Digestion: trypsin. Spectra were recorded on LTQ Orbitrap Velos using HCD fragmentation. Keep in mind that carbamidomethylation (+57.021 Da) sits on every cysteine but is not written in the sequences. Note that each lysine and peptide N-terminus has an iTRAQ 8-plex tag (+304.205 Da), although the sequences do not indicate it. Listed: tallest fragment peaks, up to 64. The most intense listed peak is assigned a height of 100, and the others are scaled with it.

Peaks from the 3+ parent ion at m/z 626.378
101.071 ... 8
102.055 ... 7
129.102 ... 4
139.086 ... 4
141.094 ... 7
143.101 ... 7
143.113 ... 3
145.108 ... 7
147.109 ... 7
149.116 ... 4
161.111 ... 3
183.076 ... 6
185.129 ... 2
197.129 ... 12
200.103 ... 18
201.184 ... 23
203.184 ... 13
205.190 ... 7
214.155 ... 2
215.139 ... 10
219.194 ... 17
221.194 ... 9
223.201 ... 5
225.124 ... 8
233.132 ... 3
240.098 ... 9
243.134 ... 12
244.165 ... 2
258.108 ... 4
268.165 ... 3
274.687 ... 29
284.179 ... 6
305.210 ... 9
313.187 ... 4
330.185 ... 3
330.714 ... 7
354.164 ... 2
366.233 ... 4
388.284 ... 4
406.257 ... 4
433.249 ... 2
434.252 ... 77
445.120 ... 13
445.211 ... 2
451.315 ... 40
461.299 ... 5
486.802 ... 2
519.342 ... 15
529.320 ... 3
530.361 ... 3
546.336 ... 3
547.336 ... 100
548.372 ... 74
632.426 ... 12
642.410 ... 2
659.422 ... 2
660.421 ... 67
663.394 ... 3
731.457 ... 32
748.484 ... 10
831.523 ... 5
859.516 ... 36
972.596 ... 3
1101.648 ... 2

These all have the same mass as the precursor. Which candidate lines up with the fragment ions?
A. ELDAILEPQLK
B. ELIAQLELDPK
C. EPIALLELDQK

Answer: B, ELIAQLELDPK.

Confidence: secure, 99%
Labelled peaks: 101.071 = imm. Q, 102.055 = imm. E, 185.129 = internal-IA, 200.103 = internal-AQ, 215.139 = internal-LE-CO, 225.124 = internal-LE-H2O, 243.134 = internal-LE, 274.687 = y2++, 305.210 = tag ion, 313.187 = internal-IAQ, 406.257 = a1, 434.252 = b1, 451.315 = y1, 519.342 = a2, 530.361 = y2-H2O, 547.336 = b2, 548.372 = y2, 632.426 = a3, 642.410 = b3-H2O, 660.421 = b3, 663.394 = y3, 731.457 = b4, 831.523 = a5, 859.516 = b5, 972.596 = b6, 1101.648 = b7